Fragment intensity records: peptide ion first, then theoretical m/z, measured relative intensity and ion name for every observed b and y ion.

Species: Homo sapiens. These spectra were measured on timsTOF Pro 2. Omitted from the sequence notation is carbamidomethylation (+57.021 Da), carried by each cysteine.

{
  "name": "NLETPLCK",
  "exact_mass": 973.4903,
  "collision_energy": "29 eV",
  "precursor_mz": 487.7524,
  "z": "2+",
  "mz": [307.143, 357.177, 420.228, 517.280, 618.328, 747.371],
  "intensity": [100, 49, 47, 98, 88, 48],
  "annotation": ["y2", "b3", "y3", "y4", "y5", "y6"]
}

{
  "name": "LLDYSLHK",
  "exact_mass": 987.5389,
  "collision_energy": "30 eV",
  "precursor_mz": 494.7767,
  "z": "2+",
  "mz": [284.172, 342.202, 397.256, 484.288, 647.351, 762.378, 875.462],
  "intensity": [47, 35, 97, 42, 100, 95, 66],
  "annotation": ["y2", "b3", "y3", "y4", "y5", "y6", "y7"]
}

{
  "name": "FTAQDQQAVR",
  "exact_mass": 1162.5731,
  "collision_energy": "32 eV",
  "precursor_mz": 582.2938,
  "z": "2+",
  "mz": [249.123, 274.187, 345.224, 448.219, 473.283, 563.246, 601.342, 716.369, 844.427, 915.464, 1016.512],
  "intensity": [56, 35, 45, 8, 47, 22, 100, 20, 49, 43, 17],
  "annotation": ["b2", "y2", "y3", "b4", "y4", "b5", "y5", "y6", "y7", "y8", "y9"]
}

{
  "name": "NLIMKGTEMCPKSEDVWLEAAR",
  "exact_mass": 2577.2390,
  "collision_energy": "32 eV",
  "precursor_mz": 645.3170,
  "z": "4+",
  "mz": [246.156, 317.193, 341.218, 446.236, 472.259, 559.320, 638.298, 700.862, 745.399, 867.897, 887.466, 1018.506, 1178.537],
  "intensity": [25, 36, 22, 100, 7, 70, 9, 45, 43, 41, 33, 7, 19],
  "annotation": ["y2", "y3", "b3", "y4", "b4", "y5", "b11 2+", "y12 2+", "y6", "b15 2+", "b8", "b9", "b10"]
}

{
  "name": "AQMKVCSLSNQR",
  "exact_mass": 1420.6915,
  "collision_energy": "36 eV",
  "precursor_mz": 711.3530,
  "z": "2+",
  "mz": [200.103, 303.178, 331.143, 417.220, 459.238, 504.252, 558.307, 617.337, 704.369, 718.337, 805.370, 864.399, 963.468, 1091.563, 1222.603],
  "intensity": [57, 44, 53, 62, 48, 49, 87, 12, 13, 54, 22, 100, 34, 31, 48],
  "annotation": ["b2", "y2", "b3", "y3", "b4", "y4", "b5", "y5", "y6", "b6", "b7", "y7", "y8", "y9", "y10"]
}

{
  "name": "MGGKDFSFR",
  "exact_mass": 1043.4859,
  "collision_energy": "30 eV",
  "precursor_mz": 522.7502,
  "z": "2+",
  "mz": [374.186, 409.219, 556.288, 671.315, 799.410, 856.431, 913.453],
  "intensity": [27, 32, 100, 48, 24, 40, 11],
  "annotation": ["b4", "y3", "y4", "y5", "y6", "y7", "y8"]
}

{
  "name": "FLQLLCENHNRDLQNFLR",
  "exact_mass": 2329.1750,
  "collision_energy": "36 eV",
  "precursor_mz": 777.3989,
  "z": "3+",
  "mz": [261.160, 389.218, 502.302, 531.296, 549.314, 588.318, 615.386, 656.847, 677.373, 775.417, 778.390, 790.457, 858.405, 905.484, 914.947, 948.463, 971.489, 1018.503, 1021.997, 1035.519, 1092.061],
  "intensity": [63, 35, 42, 28, 28, 18, 27, 9, 8, 25, 24, 18, 100, 20, 50, 28, 65, 32, 18, 30, 32],
  "annotation": ["b2", "b3", "b4", "y8 2+", "y4", "y9 2+", "b5", "y10 2+", "y5", "b6", "y12 2+", "y6", "y13 2+", "y7", "y14 2+", "b15 2+", "y15 2+", "b8", "b16 2+", "y16 2+", "y17 2+"]
}

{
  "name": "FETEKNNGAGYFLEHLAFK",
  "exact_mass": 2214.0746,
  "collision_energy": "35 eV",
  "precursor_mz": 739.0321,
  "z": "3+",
  "mz": [277.118, 308.184, 365.218, 478.302, 502.782, 615.361, 679.804, 744.404, 857.488, 961.458, 969.989, 1004.556, 1034.992, 1211.533, 1224.641],
  "intensity": [40, 14, 36, 30, 100, 27, 51, 40, 14, 27, 26, 30, 28, 51, 27],
  "annotation": ["b2", "y5 2+", "y3", "y4", "y8 2+", "y5", "b12 2+", "y6", "y7", "b17 2+", "y17 2+", "y8", "b18 2+", "b11", "y10"]
}